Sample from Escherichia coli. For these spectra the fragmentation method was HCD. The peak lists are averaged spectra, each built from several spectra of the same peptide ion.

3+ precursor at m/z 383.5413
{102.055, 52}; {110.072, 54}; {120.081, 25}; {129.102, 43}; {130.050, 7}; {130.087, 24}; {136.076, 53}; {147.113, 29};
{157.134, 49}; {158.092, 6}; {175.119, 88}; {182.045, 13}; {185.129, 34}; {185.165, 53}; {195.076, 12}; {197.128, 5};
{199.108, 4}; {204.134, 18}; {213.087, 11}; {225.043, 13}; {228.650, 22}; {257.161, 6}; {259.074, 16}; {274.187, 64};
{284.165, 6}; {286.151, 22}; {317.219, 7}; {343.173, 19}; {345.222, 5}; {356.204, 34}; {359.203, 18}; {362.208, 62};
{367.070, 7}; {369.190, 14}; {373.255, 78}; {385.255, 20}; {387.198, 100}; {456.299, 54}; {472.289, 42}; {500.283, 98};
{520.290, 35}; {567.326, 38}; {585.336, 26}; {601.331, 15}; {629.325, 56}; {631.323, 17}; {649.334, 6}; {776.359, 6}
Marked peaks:
* 175.119 = y1 +R
* 274.187 = y2 +V
* 373.255 = y3 +V
* 520.290 = y4 +M(+15.99)
* 649.334 = y5 +E
* 286.151 = b2 +RE
* 387.198 = b3 +T
* 500.283 = b4 +L
* 629.325 = b5 +E
* 776.359 = b6 +M(+15.99)
* 158.092 = y1-NH3
* 257.161 = y2-NH3
* 456.299 = y4-CH4SO
* 585.336 = y5-CH4SO
* 631.323 = y5-H2O
* 369.190 = b3-H2O
* 359.203 = a3
* 472.289 = a4
* 601.331 = a5
* 362.208 = parent-CH4SO+++
* 102.055 = immonium E
Putative peptide: RETLEM(+15.99)VVR (very strong)
Molecular formula: C47H85N15O16S
Calculated monoisotopic mass: 1147.6019 Da
Bond coverage: 7 of 8
Protein match: D-amino acid dehydrogenase (dadA, P0A6J5)
Residues: 328-336